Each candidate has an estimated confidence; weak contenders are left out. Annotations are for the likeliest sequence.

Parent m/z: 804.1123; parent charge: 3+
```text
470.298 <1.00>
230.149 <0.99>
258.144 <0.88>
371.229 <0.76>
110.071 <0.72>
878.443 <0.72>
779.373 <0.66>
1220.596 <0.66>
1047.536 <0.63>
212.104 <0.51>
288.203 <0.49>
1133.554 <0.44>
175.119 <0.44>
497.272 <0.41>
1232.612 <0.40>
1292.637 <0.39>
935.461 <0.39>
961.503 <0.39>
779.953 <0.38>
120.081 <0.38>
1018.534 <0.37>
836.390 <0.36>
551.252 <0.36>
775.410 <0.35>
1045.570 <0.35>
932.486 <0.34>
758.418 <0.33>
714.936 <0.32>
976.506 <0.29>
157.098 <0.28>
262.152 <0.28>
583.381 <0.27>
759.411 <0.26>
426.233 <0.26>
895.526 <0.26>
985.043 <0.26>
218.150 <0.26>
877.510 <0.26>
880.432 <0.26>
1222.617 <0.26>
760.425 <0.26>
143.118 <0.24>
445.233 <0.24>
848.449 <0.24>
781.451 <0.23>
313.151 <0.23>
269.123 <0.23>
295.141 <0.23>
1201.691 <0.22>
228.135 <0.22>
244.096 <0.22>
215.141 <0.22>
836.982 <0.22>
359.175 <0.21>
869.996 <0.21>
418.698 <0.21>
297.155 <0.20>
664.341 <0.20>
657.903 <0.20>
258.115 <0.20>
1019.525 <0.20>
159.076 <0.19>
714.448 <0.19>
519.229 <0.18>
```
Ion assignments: 218.150 (y2) | 230.149 (a2) | 258.144 (b2) | 295.141 (internal-PNT-H2O) | 313.151 (internal-PNT) | 371.229 (b3) | 426.233 (internal-IPNT) | 470.298 (b4) | 497.272 (internal-PNTLA) | 583.381 (b5) | 848.449 (y8) | 877.510 (b8-H2O) | 895.526 (b8) | 976.506 (y9) | 1047.536 (y10) | 1232.612 (y12)
Assignment: (+57.02)-SLLVIPNTLAVNAAQDSTDLVAK
Assignment confidence: weak

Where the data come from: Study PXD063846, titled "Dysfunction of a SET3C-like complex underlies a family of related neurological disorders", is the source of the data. Source species: Mus musculus. The sample: strain: Flp-In T-REx 293; material: cells; genotype: TBLR1 knockout; treatment: bait: wild-type TBLR1-mCherry. The sample was digested using trypsin. The peptide ions were fragmented by HCD.